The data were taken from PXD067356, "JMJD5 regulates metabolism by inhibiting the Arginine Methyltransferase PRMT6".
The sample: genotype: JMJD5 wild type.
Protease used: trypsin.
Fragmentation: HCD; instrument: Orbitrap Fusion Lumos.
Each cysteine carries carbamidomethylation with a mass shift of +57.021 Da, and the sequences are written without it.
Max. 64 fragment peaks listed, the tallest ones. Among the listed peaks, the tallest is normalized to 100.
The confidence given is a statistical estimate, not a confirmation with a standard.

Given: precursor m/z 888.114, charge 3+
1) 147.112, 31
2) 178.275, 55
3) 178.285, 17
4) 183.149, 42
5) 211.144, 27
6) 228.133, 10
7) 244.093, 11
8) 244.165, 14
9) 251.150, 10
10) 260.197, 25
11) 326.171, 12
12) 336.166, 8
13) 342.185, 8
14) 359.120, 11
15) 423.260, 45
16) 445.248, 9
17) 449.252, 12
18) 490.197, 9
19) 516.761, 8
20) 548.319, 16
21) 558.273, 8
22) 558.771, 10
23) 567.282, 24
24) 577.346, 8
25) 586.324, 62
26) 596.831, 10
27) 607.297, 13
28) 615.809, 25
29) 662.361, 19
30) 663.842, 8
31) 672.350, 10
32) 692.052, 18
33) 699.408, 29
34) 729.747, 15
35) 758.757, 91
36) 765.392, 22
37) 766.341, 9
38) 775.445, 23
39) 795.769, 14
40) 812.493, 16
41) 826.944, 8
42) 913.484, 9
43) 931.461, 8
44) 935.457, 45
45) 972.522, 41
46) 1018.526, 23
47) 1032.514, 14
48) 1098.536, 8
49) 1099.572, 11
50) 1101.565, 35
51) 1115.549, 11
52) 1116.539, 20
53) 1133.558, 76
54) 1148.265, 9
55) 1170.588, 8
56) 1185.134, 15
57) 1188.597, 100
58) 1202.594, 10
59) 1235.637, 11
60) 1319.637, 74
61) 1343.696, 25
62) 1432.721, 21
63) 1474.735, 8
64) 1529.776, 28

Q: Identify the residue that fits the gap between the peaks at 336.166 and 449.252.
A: Delta = 113.086; match: leucine or isoleucine (L/I) (residue mass 113.084).

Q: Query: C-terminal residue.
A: Lysine, i.e. K.

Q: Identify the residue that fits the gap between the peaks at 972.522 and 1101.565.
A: Delta = 129.043; match: glutamate (E) (residue mass 129.043).

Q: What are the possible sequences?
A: TPHLVNLNEDPLMSECLLYYIK [almost certain, 99%]

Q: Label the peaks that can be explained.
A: y1 147.11, internal PL-CO 183.15, internal PL 211.14, internal NL 228.13, internal NE 244.09, internal HL 251.15, y2 260.20, internal DPL 326.17, b3 336.17, internal PLM 342.19, internal NED 359.12, y3 423.26, b8^2 445.25, b4 449.25, internal SECL 490.20, b5 548.32, b10-H2O^2 558.27, b10-NH3^2 558.77, b10^2 567.28, y4 586.32, b11-NH3^2 607.30, b11^2 615.81, b6 662.36, b12-NH3^2 663.84, b12^2 672.35, y5 699.41, y12^2 765.39, b7 775.45, y6 812.49, y7 972.52, b9 1018.53, y18-H2O^2 1098.54, y8 1101.57, b10-H2O 1115.55, b10-NH3 1116.54, b10 1133.56, y9-H2O 1170.59, y9 1188.60, y10 1319.64, b12 1343.70, y11 1432.72, b13 1474.74, y12 1529.78

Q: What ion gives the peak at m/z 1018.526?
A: At m/z 1018.526 the ion is b9, which denotes the first 9 residues (TPHLVNLNE), charge 1+.